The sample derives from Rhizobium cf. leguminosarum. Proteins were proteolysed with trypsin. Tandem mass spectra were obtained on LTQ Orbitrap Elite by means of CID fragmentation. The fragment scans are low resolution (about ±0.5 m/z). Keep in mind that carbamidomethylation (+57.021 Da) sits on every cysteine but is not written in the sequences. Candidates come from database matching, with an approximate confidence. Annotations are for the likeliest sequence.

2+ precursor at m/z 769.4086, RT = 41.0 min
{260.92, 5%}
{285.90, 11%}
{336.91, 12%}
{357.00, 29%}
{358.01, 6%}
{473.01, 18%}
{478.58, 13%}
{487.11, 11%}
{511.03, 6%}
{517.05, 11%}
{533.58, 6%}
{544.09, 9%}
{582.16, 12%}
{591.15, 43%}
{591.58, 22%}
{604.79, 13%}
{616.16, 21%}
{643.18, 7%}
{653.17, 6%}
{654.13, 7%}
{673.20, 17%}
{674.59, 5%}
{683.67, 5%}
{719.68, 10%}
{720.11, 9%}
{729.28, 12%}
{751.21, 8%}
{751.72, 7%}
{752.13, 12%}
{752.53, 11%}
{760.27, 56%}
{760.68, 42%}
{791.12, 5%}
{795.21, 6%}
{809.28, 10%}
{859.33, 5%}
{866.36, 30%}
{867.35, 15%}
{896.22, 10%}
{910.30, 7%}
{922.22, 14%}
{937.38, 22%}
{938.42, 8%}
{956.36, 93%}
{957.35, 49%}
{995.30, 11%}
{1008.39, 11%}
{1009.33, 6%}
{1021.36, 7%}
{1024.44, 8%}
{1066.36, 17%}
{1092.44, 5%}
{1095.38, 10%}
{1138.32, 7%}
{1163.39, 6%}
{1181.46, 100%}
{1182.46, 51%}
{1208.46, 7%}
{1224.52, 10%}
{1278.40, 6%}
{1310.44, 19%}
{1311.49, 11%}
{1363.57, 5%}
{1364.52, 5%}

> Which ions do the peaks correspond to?
y4 487.11
y5 +W 673.20
y7 +GE 859.33
y8 +P 956.36
y8 2+ 478.58
y10 +PQ 1181.46
y10 2+ 591.15
y11 +E 1310.44
y12 2+ +K 719.68
b3 +VKE 357.00
b5 +PQ 582.16
b12 1363.57
y9-H2O 1066.36
y9-H2O 2+ 533.58
y10-H2O 1163.39
prec-H2O 2+ 760.27
b3 isotope 358.01
y8 isotope 957.35
y10 isotope 1182.46
y11 isotope 1311.49
b12 isotope 1364.52

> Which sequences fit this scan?
VKEPQPGEWAQLR
Chance of being right: 0.99